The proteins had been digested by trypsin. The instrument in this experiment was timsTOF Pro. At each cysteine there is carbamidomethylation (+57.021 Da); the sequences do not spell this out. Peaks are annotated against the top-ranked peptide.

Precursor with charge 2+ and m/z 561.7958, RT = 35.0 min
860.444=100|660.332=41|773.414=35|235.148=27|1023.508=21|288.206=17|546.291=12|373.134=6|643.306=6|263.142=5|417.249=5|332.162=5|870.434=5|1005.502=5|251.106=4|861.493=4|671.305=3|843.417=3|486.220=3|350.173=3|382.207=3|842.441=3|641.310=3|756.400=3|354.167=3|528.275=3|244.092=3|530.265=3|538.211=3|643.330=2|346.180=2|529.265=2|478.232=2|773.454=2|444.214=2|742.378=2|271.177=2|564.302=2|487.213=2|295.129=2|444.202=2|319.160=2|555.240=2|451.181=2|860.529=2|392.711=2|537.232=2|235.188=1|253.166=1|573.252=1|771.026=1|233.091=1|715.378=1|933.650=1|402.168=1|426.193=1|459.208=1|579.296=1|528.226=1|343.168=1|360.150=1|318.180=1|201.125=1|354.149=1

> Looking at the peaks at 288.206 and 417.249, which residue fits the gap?
gap=129.043; residue=glutamate (E); residue mass=129.043

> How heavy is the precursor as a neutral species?
The m/z less the proton mass (1.00728), all multiplied by 2, is 1121.577 Da.

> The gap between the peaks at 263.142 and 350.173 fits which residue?
For a gap of 87.031, the match is serine (S), with residue mass 87.032.

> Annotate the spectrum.
288.206 y2 +LR | 417.249 y3 +E | 546.291 y4 +E | 660.332 y5 +N | 773.414 y6 +L | 860.444 y7 +S | 1023.508 y8 +Y | 263.142 b2 +VY | 350.173 b3 +S | 271.177 y2-NH3 | 528.275 y4-H2O | 529.265 y4-NH3 | 643.306 y5-NH3 | 756.400 y6-NH3 | 842.441 y7-H2O | 843.417 y7-NH3 | 1005.502 y8-H2O | 332.162 b3-H2O | 235.148 a2 | 201.125 internal-SL | 233.091 internal-YS-H2O | 244.092 internal-NE | 251.106 internal-YS | 444.214 internal-SLNE | 478.232 internal-YSLN | 486.220 internal-LNEE

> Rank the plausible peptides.
VYSLNEELR [confident]

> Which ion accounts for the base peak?
The peak at m/z 860.444 comes from y7, that is, the last 7 residues (SLNEELR), charge 1+.

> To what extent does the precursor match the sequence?
Calculated m/z: 561.7931; error: +4.8 ppm.

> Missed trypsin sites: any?
None.